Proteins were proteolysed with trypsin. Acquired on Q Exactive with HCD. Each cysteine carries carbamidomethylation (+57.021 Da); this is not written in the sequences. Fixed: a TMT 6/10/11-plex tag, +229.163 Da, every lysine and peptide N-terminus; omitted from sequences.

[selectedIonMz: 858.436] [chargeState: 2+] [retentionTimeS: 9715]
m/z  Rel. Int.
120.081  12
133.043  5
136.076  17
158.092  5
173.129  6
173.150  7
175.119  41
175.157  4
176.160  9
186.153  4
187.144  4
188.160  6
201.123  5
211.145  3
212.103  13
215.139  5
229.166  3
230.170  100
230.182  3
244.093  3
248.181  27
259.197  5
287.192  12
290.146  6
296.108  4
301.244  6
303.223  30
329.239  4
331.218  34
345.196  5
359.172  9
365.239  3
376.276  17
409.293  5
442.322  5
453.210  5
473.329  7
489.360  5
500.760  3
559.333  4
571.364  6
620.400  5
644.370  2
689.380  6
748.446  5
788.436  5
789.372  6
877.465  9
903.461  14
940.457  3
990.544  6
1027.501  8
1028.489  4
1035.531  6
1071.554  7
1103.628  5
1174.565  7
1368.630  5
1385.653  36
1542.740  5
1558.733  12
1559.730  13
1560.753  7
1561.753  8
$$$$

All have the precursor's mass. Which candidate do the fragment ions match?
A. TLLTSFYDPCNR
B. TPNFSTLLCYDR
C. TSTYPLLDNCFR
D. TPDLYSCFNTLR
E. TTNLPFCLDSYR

Select B (TPNFSTLLCYDR).

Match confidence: very strong, 99%
Interpreted peaks: 120.08 = F immonium, 133.04 = C(cam) immonium, 136.08 = Y immonium, 158.09 = y1-NH3, 175.12 = y1, 230.17 = tag ion, 290.15 = y2, 303.22 = a1, 331.22 = b1, 359.17 = internal-PNF, 453.21 = y3, 689.38 = b4, 877.47 = b6, 940.46 = y7, 990.54 = b7, 1103.63 = b8, 1174.57 = y9, 1368.63 = y11-NH3, 1385.65 = y11